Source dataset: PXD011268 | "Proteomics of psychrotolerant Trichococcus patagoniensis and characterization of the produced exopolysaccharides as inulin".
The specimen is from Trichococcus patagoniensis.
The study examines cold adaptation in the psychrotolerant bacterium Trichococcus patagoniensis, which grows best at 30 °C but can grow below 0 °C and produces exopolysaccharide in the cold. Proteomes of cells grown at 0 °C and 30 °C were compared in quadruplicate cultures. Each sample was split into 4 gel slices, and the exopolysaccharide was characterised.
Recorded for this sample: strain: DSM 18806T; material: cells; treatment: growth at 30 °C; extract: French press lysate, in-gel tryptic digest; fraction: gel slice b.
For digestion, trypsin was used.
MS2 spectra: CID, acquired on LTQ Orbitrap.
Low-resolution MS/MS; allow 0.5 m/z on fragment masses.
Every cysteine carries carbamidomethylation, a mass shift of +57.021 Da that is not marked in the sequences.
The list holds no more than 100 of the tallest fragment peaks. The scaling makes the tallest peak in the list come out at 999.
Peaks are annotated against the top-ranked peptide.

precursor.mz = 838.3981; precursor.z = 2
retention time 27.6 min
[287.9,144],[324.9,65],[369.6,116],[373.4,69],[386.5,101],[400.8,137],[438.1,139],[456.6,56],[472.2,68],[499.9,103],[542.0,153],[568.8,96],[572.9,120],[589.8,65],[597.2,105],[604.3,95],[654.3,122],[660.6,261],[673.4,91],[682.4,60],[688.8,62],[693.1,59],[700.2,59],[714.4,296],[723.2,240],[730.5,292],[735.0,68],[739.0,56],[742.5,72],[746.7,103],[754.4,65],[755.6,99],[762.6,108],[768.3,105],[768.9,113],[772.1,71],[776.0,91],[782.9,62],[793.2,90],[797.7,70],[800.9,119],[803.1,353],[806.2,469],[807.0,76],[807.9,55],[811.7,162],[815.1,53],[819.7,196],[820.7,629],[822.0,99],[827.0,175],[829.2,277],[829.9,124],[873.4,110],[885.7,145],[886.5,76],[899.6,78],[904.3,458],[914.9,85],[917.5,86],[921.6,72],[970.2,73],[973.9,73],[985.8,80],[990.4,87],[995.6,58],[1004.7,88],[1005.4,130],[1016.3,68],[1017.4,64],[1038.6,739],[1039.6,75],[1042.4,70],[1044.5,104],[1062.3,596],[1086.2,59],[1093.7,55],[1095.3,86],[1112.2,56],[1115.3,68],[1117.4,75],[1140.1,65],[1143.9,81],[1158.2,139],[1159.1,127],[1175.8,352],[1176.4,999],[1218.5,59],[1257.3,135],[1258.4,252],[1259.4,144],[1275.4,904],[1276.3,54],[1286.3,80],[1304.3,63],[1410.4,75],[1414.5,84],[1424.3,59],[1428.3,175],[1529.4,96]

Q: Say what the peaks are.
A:
y4	542.0
y6	803.1
y7	904.3
y8	1005.4
y9	1062.3
y10	1176.4
y11	1275.4
y13^2	723.2
b3	287.9
b4	400.8
b5	499.9
b8	772.1
b9	873.4
b13	1428.3
b14	1529.4
y10-H2O	1158.2
y11-H2O	1257.3
y11-NH3	1258.4
b6-NH3	597.2
b7-NH3	654.3
b8-H2O	754.4
b10-NH3	970.2
b11-NH3	1117.4
b13-H2O	1410.4
a5	472.2
prec-H2O^2	829.2
y10-H2O isotope	1159.1
y11-NH3 isotope	1259.4
y11 isotope	1276.3

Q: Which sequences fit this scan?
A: VMGIVNGTTNFM(+15.99)M(+15.99)TK
Chance of being right: 0.99

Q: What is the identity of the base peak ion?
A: Identity of m/z 1176.4: y10 - the last 10 residues (NGTTNFMMTK), charge 1+.